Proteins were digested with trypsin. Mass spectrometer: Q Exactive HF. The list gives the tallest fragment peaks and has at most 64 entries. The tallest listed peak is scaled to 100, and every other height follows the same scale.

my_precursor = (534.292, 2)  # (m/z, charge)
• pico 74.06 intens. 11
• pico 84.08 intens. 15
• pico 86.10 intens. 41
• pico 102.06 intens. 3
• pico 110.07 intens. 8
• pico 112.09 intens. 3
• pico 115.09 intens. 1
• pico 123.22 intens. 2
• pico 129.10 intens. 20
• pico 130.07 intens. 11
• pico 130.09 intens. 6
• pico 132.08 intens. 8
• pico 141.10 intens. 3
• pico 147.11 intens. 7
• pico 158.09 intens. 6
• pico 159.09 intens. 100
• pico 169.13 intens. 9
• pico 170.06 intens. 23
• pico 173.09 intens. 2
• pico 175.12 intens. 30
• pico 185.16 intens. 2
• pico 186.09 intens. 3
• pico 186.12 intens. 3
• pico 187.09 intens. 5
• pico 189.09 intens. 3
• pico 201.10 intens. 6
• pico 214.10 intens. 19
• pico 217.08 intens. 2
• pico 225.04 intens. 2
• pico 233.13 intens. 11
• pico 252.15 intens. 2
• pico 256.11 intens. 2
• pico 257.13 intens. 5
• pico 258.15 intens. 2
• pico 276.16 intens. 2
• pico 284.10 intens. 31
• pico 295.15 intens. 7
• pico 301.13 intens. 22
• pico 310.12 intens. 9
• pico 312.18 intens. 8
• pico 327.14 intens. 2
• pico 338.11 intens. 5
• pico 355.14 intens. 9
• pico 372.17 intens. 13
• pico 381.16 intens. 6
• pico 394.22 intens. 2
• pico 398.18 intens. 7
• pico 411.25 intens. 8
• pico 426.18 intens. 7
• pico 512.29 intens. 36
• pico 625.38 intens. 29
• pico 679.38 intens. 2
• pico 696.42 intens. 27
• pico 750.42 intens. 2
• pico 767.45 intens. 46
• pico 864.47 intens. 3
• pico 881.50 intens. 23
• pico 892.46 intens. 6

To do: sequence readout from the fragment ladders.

Precursor: m/z 534.292; charge: 2+; neutral mass: 1066.569 Da.

y series, C-terminal residue first, counted from water plus a proton (19.018):
y1 175.12: +156.10 = R
y2 312.18: +137.06 = H
y3 411.25: +99.07 = V
y4 512.29: +101.04 = T
y5 625.38: +113.09 = L/I
y6 696.42: +71.04 = A
y7 767.45: +71.03 = A
y8 881.50: +114.05 = N
Beyond the last y ion, up to the whole peptide (MH+): 186.08 = W

b series, N-terminal residue first, counted from a proton (1.007):
b2 301.13: +300.12 = a gap (could be H + Y, or N + W, in either order)
b3 372.17: +71.04 = A

Sequence matched: WNAAITVHR (theoretical mass 1066.567 Da). The ladders do not distinguish L from I.

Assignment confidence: very high, 99%
Ions assigned: [(159.09, "imm W"), (767.45, "y7"), (86.10, "imm L/I"), (512.29, "y4"), (284.10, "b2-17"), (175.12, "y1"), (625.38, "y5"), (696.42, "y6"), (881.50, "y8"), (301.13, "b2"), (372.17, "b3"), (74.06, "imm T"), (355.14, "b3-17"), (411.25, "y3"), (312.18, "y2"), (110.07, "imm H"), (295.15, "y2-17"), (426.18, "b4-17"), (158.09, "y1-17"), (257.13, "NAA internal"), (864.47, "y8-17"), (186.09, "NA internal"), (112.09, "imm R-17"), (750.42, "y7-17"), (394.22, "y3-17")]